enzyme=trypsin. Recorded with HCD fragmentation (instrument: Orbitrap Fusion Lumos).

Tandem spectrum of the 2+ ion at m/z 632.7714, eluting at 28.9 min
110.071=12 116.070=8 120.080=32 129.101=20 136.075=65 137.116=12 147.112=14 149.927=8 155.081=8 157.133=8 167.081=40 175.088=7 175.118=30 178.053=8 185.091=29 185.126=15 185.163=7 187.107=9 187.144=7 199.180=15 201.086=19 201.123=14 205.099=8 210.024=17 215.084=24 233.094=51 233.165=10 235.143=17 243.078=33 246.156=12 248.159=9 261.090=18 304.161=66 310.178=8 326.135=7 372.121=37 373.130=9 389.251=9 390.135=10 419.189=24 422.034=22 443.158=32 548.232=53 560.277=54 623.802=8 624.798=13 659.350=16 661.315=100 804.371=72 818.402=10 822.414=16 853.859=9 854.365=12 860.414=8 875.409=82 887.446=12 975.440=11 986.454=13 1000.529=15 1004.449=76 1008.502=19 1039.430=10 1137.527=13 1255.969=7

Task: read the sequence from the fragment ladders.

Given a precursor m/z of 632.7714 and a charge of 2+, the neutral mass equals 1263.528 Da.

y fragments, read from the C-terminus, starting with one water and one proton (19.018):
y1 175.118: +156.100 = R
y2 304.161: +129.043 = E
y3 419.189: +115.028 = D
y4 548.232: +129.043 = E
y5 661.315: +113.083 = L/I
y6 804.371: +143.056 = E(+14.02)
y7 875.409: +71.038 = A
y8 1004.449: +129.040 = E
The gap from the last y ion to the whole peptide (MH+) is 260.09, which corresponds to tentatively E + M, order unknown

Reading from the N-terminal end, the b series starts at a proton (1.007):
b2 261.090: +260.083 = tentatively E + M, order unknown
b3 390.135: +129.045 = E

The steps fix [gap 260.083]EAE(me)LEDER, where a mass stands for residues that they leave open. Each L may be isoleucine.

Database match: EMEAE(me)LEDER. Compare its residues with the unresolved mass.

260.083 Da is EM, whose residues add up to 260.083.
Whole peptide: calculated 1263.529 Da, measured 1263.528.

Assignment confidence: 90%
Matched peaks: 175.118 (y1+); 304.161 (y2+); 419.189 (y3+); 548.232 (y4+); 661.315 (y5+); 804.371 (y6+); 875.409 (y7+); 1004.449 (y8+); 261.090 (b2+); 390.135 (b3+); 243.078 (b2-H2O+); 372.121 (b3-H2O+); 443.158 (b4-H2O+); 233.094 (a2+); 201.086 (EA internal)